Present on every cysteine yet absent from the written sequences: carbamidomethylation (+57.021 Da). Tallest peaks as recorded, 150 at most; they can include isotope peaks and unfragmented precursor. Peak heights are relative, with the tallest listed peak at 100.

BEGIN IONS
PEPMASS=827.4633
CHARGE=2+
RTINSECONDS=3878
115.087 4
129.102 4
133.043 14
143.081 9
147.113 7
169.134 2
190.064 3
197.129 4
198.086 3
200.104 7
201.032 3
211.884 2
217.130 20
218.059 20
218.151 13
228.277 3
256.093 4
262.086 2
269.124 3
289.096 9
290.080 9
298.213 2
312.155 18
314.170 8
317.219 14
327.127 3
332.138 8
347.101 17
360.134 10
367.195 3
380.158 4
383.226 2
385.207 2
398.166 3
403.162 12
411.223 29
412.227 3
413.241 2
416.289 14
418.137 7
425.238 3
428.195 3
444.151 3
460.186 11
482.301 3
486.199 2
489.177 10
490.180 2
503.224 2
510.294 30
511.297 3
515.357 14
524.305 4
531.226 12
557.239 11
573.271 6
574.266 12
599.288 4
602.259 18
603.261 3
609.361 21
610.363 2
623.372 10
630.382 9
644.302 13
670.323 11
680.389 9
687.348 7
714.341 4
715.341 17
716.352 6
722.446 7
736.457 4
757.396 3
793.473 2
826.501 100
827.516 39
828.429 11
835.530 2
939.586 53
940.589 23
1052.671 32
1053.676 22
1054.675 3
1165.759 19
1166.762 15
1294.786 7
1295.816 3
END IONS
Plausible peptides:
  AAGCELLLPVDVVVAK [0.99]
PTMs: only the fixed ones | Chemical formula: C74H128N18O22S | Monoisotopic mass: 1652.9171 Da | Mass error: -3.1 ppm | Bonds covered: 12 of 15 | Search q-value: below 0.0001 | Protein: Phosphoglycerate kinase (pgk, B8H4J9) | Position in protein: 255-270 | Order not fixed by the main ion series: L8-V10
Peak labels:
a2: 115.09
y1-H2O: 129.10
immonium C(cam): 133.04
b2: 143.08
y1: 147.11
b3: 200.10
y2: 218.15
int AGC: 289.10
int VVV: 298.21
int PVD: 312.16
int VDV: 314.17
y3: 317.22
a4: 332.14
int GCE: 347.10
b4: 360.13
int CEL: 403.16
int PVDV: 411.22
int PVDV M+1: 412.23
int VDVV: 413.24
y4: 416.29
int AGCE: 418.14
int LPVD: 425.24
int GCEL: 460.19
b5: 489.18
b5 M+1: 490.18
int PVDVV: 510.29
int PVDVV M+1: 511.30
y5: 515.36
a6: 574.27
b6: 602.26
b6 M+1: 603.26
int PVDVVV: 609.36
int PVDVVV M+1: 610.36
y6: 630.38
a7: 687.35
b7: 715.34
y9: 939.59
y9 M+1: 940.59
y10: 1052.67
y10 M+1: 1053.68
y10 M+2: 1054.68
y11: 1165.76
y11 M+1: 1166.76
y12: 1294.79

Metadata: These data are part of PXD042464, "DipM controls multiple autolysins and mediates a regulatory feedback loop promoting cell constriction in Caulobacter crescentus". The analysed material came from Caulobacter vibrioides. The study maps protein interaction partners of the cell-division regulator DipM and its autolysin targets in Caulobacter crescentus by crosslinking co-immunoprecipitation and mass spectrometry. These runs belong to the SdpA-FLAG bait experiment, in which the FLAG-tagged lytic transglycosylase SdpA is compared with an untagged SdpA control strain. The sample: strain: NA1000 derivative; material: cells; extract: anti-FLAG co-immunoprecipitation after formaldehyde crosslinking. The proteins underwent trypsin digestion. Spectra from Q Exactive Plus, fragmentation method HCD.